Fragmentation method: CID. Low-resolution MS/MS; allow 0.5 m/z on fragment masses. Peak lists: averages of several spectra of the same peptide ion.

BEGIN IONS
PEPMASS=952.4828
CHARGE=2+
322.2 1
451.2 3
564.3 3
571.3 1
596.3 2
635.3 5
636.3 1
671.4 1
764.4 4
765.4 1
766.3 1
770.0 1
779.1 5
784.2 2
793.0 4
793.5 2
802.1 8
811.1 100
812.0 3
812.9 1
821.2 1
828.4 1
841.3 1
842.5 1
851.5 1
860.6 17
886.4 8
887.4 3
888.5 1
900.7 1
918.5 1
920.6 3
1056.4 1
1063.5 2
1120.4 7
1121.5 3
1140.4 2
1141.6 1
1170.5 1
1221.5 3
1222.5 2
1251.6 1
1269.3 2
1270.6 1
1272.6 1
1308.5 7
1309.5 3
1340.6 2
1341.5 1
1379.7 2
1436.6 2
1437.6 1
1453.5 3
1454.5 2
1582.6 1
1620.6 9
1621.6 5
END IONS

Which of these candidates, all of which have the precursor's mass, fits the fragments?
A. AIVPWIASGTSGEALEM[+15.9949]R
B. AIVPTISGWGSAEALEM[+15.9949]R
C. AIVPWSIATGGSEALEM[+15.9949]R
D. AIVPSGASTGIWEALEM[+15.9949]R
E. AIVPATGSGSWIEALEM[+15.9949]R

The answer is D.

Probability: 99%
Peak labels: 451.2 y3, 564.3 y4, 635.3 y5, 764.4 y6, 1063.5 y8, 1120.4 y9, 1221.5 y10, 1308.5 y11, 1620.6 y15, 811.1 y15^2, 860.6 y16^2, 1140.4 b12, 1269.3 b13, 1340.6 b14, 1453.5 b15, 802.1 y15-18^2, 636.3 y5 M+1, 765.4 y6 M+1, 1121.5 y9 M+1, 1141.6 b12 M+1, 1222.5 y10 M+1, 1309.5 y11 M+1, 1341.5 b14 M+1, 1454.5 b15 M+1, 1621.6 y15 M+1